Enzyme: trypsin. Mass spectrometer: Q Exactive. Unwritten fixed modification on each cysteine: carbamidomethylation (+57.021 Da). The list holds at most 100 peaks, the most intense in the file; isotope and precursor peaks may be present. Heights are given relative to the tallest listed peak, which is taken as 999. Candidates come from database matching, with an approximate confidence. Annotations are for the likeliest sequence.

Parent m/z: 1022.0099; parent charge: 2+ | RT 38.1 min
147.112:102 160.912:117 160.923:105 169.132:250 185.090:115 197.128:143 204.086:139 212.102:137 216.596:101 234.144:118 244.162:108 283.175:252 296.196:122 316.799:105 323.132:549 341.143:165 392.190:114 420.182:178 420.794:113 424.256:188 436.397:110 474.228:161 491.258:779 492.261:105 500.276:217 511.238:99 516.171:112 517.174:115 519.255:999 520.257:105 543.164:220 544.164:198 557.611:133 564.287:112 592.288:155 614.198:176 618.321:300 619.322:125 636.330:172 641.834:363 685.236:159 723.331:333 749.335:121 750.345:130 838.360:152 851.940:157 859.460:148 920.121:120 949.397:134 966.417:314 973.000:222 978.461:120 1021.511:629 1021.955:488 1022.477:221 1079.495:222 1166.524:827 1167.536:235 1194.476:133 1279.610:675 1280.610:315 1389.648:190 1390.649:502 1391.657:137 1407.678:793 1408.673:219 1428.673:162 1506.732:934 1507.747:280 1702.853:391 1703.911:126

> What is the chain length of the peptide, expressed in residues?
18 residues long.

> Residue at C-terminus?
Lysine (K)

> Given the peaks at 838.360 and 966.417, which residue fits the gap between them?
The match is glutamine (Q): gap 128.057, residue mass 128.059.

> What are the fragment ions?
147.112 = y_1 | 234.144 = y_2 | 592.288 = y_5 | 723.331 = y_6 | 838.360 = y_7 | 966.417 = y_8 | 1079.495 = y_9 | 1166.524 = y_10 | 1279.610 = y_11 | 1407.678 = y_12 | 1506.732 = y_13 | 1702.853 = y_15 | 851.940 = y_15++ | 341.143 = b_3 | 636.330 = b_6 | 949.397 = y_8-NH3 | 1389.648 = y_12-H2O | 1390.649 = y_12-NH3 | 323.132 = b_3-H2O | 420.182 = b_4-H2O | 519.255 = b_5-H2O | 618.321 = b_6-H2O | 859.460 = b_8-H2O | 169.132 = int. PV-CO | 197.128 = int. PV | 212.102 = int. PN | 296.196 = int. PVV | 424.256 = int. PVVQ | 520.257 = b_5-H2O M+1 | 619.322 = b_6-H2O M+1 | 1167.536 = y_10 M+1 | 1280.610 = y_11 M+1 | 1391.657 = y_12-NH3 M+1 | 1408.673 = y_12 M+1 | 1507.747 = y_13 M+1

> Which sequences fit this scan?
EPNPVVQLSIQDMTQESK (99%)

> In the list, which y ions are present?
y1, y2, y5, y6, y7, y8, y9, y10, y11, y12, y13 and y15.

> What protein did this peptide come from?
Extended synaptotagmin-1 (A0A8C0NRB9), residues 600 to 617 (not unique: other genes encoding it, 2).

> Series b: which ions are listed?
b3 and b6.

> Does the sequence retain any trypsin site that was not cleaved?
Missed cleavages: none.